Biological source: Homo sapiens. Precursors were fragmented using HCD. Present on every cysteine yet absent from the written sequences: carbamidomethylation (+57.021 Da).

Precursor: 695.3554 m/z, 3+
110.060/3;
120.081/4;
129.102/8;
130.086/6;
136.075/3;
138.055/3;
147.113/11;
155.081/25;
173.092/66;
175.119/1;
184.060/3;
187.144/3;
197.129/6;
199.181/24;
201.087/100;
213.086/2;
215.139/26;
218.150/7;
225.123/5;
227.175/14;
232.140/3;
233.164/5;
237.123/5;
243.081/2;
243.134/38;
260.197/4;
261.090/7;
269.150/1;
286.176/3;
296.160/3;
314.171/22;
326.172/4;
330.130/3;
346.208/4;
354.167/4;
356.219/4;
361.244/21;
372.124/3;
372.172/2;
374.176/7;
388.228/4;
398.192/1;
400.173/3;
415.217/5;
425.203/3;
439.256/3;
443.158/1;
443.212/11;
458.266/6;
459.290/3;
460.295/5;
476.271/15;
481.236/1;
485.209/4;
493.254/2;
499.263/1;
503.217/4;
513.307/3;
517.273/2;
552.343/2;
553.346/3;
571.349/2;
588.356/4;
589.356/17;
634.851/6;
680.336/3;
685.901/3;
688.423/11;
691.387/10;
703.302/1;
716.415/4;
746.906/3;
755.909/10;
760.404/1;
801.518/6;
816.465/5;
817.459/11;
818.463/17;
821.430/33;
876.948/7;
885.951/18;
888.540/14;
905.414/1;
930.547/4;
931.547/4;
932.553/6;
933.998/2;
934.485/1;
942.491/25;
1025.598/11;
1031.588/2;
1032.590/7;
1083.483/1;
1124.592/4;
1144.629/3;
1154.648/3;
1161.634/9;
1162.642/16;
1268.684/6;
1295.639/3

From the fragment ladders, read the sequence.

Neutral precursor mass: 2083.044 Da, from m/z 695.3554 at charge 3+.

The y series is read from the C-terminus and starts from water plus a proton (19.018):
y1 147.113: +128.095 = K
y2 260.197: +113.084 = L/I
y3 361.244: +101.047 = T
y4 476.271: +115.027 = D
y5 589.356: +113.085 = L/I
y6 688.423: +99.067 = V
y8 888.540: +200.117 = tentatively L/I + S, or T + V, order unknown
y9 1025.598: +137.058 = H
y10 1154.648: +129.050 = E
y11 1268.684: +114.036 = N
Between the last y ion and the whole peptide (MH+): 815.37 = an unresolved gap

The b ladder begins at 1.007 (a proton) and is read from the N-terminus:
b2 201.087: +200.080 = tentatively A + E, order unknown
b3 314.171: +113.084 = L/I
b4 443.212: +129.041 = E
b6 703.302: +260.090 = tentatively E + M, order unknown

From b 703.302, y 1268.684 and the neutral mass: 113.07 = L/I

What the steps support is [200.080 Da]LE[260.090 Da]LNEH[200.117 Da]VLDTLK; they leave the rest open. Leu and Ile weigh the same, so both are written L.

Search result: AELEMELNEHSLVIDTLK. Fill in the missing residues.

AE weighs 200.080, for the gap of 200.080.
ME weighs 260.083, for the gap of 260.090.
SL weighs 200.116, for the gap of 200.117.
Peptide mass: 2083.051 Da (calculated).

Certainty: confident
Explained peaks:
* 147.113 = y1
* 260.197 = y2
* 361.244 = y3
* 476.271 = y4
* 589.356 = y5
* 688.423 = y6
* 888.540 = y8
* 1025.598 = y9
* 513.307 = y9^2
* 1154.648 = y10
* 1268.684 = y11
* 634.851 = y11^2
* 691.387 = y12^2
* 755.909 = y13^2
* 821.430 = y14^2
* 885.951 = y15^2
* 942.491 = y16^2
* 201.087 = b2
* 314.171 = b3
* 443.212 = b4
* 703.302 = b6
* 129.102 = y1-H2O
* 130.086 = y1-NH3
* 458.266 = y4-H2O
* 571.349 = y5-H2O
* 746.906 = y13-H2O^2
* 876.948 = y15-H2O^2
* 296.160 = b3-H2O
* 425.203 = b4-H2O
* 173.092 = a2
* 286.176 = a3
* 415.217 = a4
* 187.144 = TL-CO internal
* 197.129 = TL-H2O internal
* 215.139 = TL internal
* 225.123 = EL-H2O internal
* 243.081 = EM-H2O internal
* 243.134 = EL internal
* 261.090 = EM internal
* 374.176 = LEM internal
* 503.217 = ELEM internal